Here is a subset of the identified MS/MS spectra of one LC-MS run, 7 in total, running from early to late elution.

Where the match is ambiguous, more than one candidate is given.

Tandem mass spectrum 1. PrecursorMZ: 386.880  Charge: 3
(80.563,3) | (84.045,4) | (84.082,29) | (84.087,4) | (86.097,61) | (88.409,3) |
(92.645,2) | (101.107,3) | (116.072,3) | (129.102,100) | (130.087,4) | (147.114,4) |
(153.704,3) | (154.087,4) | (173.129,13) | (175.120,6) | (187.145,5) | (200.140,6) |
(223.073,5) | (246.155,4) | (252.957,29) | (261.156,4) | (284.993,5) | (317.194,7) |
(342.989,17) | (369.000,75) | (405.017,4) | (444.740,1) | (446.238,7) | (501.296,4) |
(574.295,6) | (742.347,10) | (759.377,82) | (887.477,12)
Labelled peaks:
mz,ion
175.120,y1 +R
246.155,y2 +A
317.194,y3 +A
446.238,y4 +E
574.295,y5 +Q
759.377,y7 +GQ
887.477,y8 +K
742.347,y7-NH3
173.129,a2
84.045,imm. E-H2O
84.082,imm. K-NH3
86.097,imm. L/I
101.107,imm. K
Candidates:
1. LSAKGQQEAAR (0.99)
Share of listed intensity explained: 46%
Cleavages seen: 7 of 10

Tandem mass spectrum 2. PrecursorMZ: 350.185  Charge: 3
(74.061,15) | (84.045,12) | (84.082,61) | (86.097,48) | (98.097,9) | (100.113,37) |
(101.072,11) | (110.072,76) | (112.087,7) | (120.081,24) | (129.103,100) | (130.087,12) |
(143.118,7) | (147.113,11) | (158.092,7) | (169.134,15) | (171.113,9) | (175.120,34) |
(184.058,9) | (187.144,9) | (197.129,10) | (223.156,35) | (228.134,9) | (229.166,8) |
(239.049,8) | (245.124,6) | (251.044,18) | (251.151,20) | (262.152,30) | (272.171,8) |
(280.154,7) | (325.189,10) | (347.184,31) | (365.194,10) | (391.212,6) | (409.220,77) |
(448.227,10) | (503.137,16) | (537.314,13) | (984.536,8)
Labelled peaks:
mz,ion
175.120,y1 +R
262.152,y2 +S
409.220,y3 +F
537.314,y4 +K
251.151,b2 +HI
365.194,b3 +N
158.092,y1-NH3
245.124,y2-NH3
391.212,y3-H2O
347.184,b3-H2O
223.156,a2
228.134,internal-IN
84.082,imm. K-NH3
86.097,imm. L/I
110.072,imm. H
112.087,imm. R-NH3
120.081,imm. F
Candidates:
1. HINM[+15.9949]KFSR (0.99)
Share of listed intensity explained: 58%
Cleavages seen: 6 of 7

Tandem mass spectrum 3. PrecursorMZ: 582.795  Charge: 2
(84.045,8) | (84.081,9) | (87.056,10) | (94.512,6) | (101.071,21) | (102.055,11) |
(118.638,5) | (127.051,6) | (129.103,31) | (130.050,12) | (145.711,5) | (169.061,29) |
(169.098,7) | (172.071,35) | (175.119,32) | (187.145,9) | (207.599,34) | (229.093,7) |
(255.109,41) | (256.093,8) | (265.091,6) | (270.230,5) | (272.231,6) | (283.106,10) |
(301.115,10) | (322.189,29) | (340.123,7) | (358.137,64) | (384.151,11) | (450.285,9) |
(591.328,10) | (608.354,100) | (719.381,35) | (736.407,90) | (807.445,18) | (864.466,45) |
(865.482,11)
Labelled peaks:
mz,ion
175.119,y1 +R
322.189,y2 +F
450.285,y3 +K
608.354,y5 +GT
736.407,y6 +Q
807.445,y7 +A
864.466,y8 +G
130.050,b1 +[+42.0106]-S
301.115,b3 +GN
358.137,b4 +G
591.328,y5-NH3
719.381,y6-NH3
169.061,b2-H2O
283.106,b3-H2O
340.123,b4-H2O
102.055,a1
172.071,internal-GN
229.093,internal-GNG
84.045,imm. Q-NH3
84.081,imm. K-NH3
87.056,imm. N
101.071,imm. Q
Candidates:
1. [+42.0106]-SGNGAQGTKFR (0.99)
Share of listed intensity explained: 76%
Cleavages seen: 8 of 10

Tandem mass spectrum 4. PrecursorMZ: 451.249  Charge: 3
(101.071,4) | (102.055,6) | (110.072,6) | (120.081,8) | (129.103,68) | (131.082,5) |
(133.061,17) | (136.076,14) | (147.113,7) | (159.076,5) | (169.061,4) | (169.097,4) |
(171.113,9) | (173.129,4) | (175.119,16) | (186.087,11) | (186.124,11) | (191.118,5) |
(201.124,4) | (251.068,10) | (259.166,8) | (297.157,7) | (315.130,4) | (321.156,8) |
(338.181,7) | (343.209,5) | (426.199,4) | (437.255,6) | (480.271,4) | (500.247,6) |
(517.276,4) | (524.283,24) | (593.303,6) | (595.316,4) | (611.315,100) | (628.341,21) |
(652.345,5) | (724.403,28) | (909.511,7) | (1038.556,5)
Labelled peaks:
mz,ion
175.119,y1 +R
338.181,y2 +Y
437.255,y3 +V
524.283,y4 +S
611.315,y5 +S
724.403,y6 +I
909.511,y8 +GK
1038.556,y9 +E
186.124,b2 +KG
500.247,b5 +QEG
628.341,b6 +K
321.156,y2-NH3
593.303,y5-H2O
169.097,b2-NH3
297.157,b3-NH3
426.199,b4-NH3
173.129,internal-IS-CO
186.087,internal-GQ
201.124,internal-IS
315.130,internal-GQE
101.071,imm. Q
102.055,imm. E
136.076,imm. Y
Candidates:
1. KGQEGKISSVYR (0.99)
Share of listed intensity explained: 64%
Cleavages seen: 10 of 11

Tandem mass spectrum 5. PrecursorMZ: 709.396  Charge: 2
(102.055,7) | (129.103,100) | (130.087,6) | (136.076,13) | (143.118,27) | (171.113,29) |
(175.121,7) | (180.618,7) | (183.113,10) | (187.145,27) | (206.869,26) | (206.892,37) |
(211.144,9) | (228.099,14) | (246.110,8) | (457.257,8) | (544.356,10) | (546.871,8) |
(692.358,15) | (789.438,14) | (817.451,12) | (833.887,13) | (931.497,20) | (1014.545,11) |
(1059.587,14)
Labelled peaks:
mz,ion
175.121,y1 +R
544.356,y5
817.451,y8 +ASD
931.497,y9 +N
1059.587,y10 +K
246.110,b3 +STG
228.099,b3-H2O
Candidates:
1. STGLKNASDALKGR (0.90)
Share of listed intensity explained: 19%
Cleavages seen: 6 of 13

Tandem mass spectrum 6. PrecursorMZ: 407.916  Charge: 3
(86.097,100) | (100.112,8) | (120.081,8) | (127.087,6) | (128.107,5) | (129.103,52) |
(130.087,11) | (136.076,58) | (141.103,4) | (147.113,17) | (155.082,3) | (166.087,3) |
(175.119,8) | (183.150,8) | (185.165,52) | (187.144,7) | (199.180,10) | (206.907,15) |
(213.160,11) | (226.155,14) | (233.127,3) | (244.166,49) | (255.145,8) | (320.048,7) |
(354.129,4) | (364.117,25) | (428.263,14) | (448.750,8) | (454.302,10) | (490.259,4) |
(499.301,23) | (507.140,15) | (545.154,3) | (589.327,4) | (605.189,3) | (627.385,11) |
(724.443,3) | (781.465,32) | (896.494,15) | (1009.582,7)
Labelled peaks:
mz,ion
175.119,y1 +R
428.263,y4 +GVP
499.301,y5 +A
627.385,y6 +K
724.443,y7 +P
781.465,y8 +G
896.494,y9 +D
448.750,y9^2+
1009.582,y10 +I
213.160,b2 +VL
255.145,y2-NH3
185.165,a2
127.087,internal-GP-CO
155.082,internal-GP
226.155,internal-PK
86.097,imm. L/I
Candidates:
1. VLIDGPKAGVPR (0.99)
Share of listed intensity explained: 49%
Cleavages seen: 8 of 11

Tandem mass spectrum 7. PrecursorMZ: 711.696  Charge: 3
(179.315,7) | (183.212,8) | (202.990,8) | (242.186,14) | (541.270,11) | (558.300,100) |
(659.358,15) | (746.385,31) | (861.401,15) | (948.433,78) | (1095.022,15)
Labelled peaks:
mz,ion
558.300,y5
659.358,y6 +T
746.385,y7 +S
861.401,y8 +D
948.433,y9 +S
242.186,b2 +LK
541.270,y5-NH3
Candidates:
1. LKIDTSVIDAESDSTPNTAR (0.90)
Share of listed intensity explained: 88%
Cleavages seen: 6 of 19

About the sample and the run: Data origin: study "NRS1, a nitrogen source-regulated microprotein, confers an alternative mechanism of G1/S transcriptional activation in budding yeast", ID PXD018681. Sampled organism(s): Saccharomyces cerevisiae. The study characterizes NRS1 (YLR053c), a nitrogen-regulated microprotein that activates G1/S transcription in budding yeast. Anti-MYC immunoprecipitation followed by mass spectrometry compared an endogenously tagged Nrs1-13MYC strain with an untagged control strain to identify Nrs1 interaction partners. enzyme=trypsin. Source instrument: Q Exactive HF.